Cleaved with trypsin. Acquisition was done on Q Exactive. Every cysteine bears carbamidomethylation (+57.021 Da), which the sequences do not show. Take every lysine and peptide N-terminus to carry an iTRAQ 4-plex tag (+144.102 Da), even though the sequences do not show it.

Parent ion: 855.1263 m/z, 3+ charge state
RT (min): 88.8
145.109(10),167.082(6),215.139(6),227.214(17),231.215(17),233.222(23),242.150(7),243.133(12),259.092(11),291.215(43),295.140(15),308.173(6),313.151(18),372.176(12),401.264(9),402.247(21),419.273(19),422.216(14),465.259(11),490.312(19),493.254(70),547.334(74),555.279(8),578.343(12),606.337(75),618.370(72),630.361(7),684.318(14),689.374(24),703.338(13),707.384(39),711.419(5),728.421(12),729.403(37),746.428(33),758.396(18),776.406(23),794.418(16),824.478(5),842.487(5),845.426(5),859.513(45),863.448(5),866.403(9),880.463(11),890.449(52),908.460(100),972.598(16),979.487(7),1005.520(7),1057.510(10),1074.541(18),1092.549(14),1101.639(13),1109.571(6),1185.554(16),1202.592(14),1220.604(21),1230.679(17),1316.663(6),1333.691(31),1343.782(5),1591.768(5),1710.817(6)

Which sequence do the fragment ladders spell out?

In neutral form, the 3+ precursor at m/z 855.1263 has a mass of 2562.357 Da.

Stepping through the y ions from the C-terminus, beginning from water plus a proton (19.018):
y1 291.215: +272.197 = K(+144.10)
y2 419.273: +128.058 = Q
y3 490.312: +71.039 = A
y4 547.334: +57.022 = G
y5 618.370: +71.036 = A
y6 746.428: +128.058 = Q
y7 859.513: +113.085 = L/I
y8 972.598: +113.085 = L/I
y9 1101.639: +129.041 = E
y10 1230.679: +129.040 = E
What remains between the final y ion and the whole peptide (MH+)? 1332.69 = a gap, not read here

b series, N-terminal end first, starting from the mass of a proton (1.007):
b1 308.173: +307.166 = Y with the terminal +144.10
b2 422.216: +114.043 = N
b3 493.254: +71.038 = A
b4 606.337: +113.083 = L/I
b5 707.384: +101.047 = T
b6 794.418: +87.034 = S
b7 908.460: +114.042 = N
b8 1005.520: +97.060 = P
b9 1092.549: +87.029 = S
b10 1220.604: +128.055 = Q
b11 1333.691: +113.087 = L/I
b13 1591.768: +258.077 = a gap consistent with E + E

Match = YNALTSNPSQIEEILQAGAQK, mass (calc.) = 2562.353 Da. Telling L from I takes more than these masses.

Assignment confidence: 0.99
Assignments: 291.215 (y1), 419.273 (y2), 490.312 (y3), 547.334 (y4), 618.370 (y5), 746.428 (y6), 859.513 (y7), 972.598 (y8), 1101.639 (y9), 1230.679 (y10), 308.173 (b1), 422.216 (b2), 493.254 (b3), 606.337 (b4), 707.384 (b5), 794.418 (b6), 908.460 (b7), 1005.520 (b8), 1092.549 (b9), 1220.604 (b10), 1333.691 (b11), 1591.768 (b13), 401.264 (y2-H2O), 402.247 (y2-NH3), 729.403 (y6-NH3), 842.487 (y7-NH3), 689.374 (b5-H2O), 776.406 (b6-H2O), 890.449 (b7-H2O), 1074.541 (b9-H2O), 1202.592 (b10-H2O), 1316.663 (b11-NH3), 465.259 (a3), 578.343 (a4), 880.463 (a7), 215.139 (internal LT), 242.150 (internal QI), 243.133 (internal IE), 259.092 (internal EE), 295.140 (internal PSQ-H2O), 313.151 (internal PSQ), 372.176 (internal IEE), 555.279 (internal PSQIE), 684.318 (internal PSQIEE), 145.109 (tag ion)